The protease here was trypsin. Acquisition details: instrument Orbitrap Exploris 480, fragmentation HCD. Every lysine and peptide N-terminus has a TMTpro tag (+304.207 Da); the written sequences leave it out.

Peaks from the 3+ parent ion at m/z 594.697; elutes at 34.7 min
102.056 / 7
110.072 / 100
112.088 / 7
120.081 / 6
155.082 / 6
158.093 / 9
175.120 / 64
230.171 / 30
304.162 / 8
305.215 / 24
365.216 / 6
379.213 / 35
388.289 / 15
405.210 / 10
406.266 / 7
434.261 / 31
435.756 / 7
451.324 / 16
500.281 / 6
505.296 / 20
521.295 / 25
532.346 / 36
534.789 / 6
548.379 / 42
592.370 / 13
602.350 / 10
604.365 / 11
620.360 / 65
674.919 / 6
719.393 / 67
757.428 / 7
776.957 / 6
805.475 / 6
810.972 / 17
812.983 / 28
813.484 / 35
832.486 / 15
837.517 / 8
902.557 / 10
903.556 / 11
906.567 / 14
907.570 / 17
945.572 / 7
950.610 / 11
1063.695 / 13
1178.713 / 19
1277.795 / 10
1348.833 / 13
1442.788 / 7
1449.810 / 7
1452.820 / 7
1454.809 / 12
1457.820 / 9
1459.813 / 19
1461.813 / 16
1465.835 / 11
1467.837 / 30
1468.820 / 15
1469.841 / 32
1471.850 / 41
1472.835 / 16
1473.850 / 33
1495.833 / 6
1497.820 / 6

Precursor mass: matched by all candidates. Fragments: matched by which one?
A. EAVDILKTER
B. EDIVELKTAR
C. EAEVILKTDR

Answer: A, EAVDILKTER. Matched b and y ions stand at 17 for A, 4 for B and 6 for C.

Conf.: high
Marked peaks: 719.393 -> b4, 175.120 -> y1, 532.346 -> y6^2+, 434.261 -> b1, 305.215 -> whole tag, 505.296 -> b2, 1178.713 -> y7, 832.486 -> b5, 1063.695 -> y6, 1348.833 -> y9, 950.610 -> y5, 604.365 -> b3, 1277.795 -> y8, 405.210 -> y3, 158.093 -> y1-NH3, 304.162 -> y2, 837.517 -> y4, 945.572 -> b6, 112.088 -> imm(R-NH3), 406.266 -> a1, 102.056 -> imm(E), 674.919 -> y9^2+